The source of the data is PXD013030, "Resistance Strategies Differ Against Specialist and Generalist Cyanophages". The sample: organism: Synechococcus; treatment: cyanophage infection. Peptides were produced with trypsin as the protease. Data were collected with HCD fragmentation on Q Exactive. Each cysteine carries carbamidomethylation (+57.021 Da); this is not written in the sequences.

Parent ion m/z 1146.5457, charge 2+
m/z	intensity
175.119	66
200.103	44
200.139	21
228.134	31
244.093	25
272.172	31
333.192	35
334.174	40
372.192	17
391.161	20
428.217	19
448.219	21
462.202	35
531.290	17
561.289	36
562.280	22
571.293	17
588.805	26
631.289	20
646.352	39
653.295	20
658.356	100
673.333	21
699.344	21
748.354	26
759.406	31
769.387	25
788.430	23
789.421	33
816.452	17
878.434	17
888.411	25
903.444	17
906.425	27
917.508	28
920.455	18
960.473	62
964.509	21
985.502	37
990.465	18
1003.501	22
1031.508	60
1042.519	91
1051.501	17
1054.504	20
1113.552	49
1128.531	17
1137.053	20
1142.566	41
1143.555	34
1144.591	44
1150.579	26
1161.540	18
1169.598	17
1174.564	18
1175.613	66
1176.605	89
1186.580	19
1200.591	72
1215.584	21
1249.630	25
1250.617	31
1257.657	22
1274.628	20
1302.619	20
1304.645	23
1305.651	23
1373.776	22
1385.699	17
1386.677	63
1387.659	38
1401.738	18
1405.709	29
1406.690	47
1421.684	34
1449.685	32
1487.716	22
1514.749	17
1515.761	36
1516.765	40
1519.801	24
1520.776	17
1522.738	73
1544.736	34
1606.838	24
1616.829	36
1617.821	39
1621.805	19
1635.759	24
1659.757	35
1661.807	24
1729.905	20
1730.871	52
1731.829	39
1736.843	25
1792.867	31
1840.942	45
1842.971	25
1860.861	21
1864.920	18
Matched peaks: 333.192 (y2 +WK); 448.219 (y3 +D); 658.356 (y5 +PL); 759.406 (y6 +T); 985.502 (y8 +PE); 1042.519 (y9 +G); 1113.552 (y10 +A); 1200.591 (y11 +S); 1386.677 (y12 +W); 1487.716 (y13 +T); 1544.736 (y14 +G); 1659.757 (y15 +D); 334.174 (b3 +LGY); 562.280 (b5 +VE); 748.354 (b7 +AD); 906.425 (b9 +GT); 888.411 (b9-H2O); 1161.540 (b11-H2O); 244.093 (int. ADG)
Proposed peptide: LGYVEADGTWSAGPETPLDWK - high, 99%
PTMs: none; Precursor error: +1.0 ppm; Cleavages seen: 14 of 20; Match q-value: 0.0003; Measured neutral mass: 2291.077 Da; Stretches of unproven order: L1-Y3, V4-E5, P14-E15, P17-L18, W20-K21